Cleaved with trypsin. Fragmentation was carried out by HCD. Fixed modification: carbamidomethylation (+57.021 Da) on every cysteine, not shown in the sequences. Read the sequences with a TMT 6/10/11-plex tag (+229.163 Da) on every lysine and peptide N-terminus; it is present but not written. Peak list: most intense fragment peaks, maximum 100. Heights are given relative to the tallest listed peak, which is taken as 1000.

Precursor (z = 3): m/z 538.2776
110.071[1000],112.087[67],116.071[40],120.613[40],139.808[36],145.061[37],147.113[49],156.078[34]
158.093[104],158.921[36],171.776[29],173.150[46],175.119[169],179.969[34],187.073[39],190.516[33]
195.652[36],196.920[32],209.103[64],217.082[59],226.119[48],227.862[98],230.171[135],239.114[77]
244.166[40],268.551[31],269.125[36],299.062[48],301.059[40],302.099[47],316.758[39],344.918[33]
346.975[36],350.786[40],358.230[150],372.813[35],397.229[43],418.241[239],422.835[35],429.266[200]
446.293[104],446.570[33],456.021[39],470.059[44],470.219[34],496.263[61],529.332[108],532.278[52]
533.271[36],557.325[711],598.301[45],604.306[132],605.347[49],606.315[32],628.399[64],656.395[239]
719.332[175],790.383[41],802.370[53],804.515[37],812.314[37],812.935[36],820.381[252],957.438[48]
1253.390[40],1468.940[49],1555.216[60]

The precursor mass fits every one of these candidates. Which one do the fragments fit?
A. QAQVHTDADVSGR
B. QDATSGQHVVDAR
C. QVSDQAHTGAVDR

Chosen: A (QAQVHTDADVSGR).

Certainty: almost certain
Labelled peaks:
110.07: immonium H
112.09: immonium R-NH3
145.06: int. SG
158.09: y1-NH3
175.12: y1
187.07: int. DA
217.08: int. TD
230.17: intact tag
239.11: int. HT
302.10: int. DAD
358.23: b1
397.23: b5²⁺
418.24: y4
429.27: b2
470.22: y9-H2O²⁺
496.26: b7-H2O²⁺
529.33: a3
532.28: precursor-H2O³⁺
533.27: y5
557.33: b3
598.30: b9²⁺
604.31: y6
628.40: a4
656.40: b4
719.33: y7
802.37: y8-H2O
820.38: y8
957.44: y9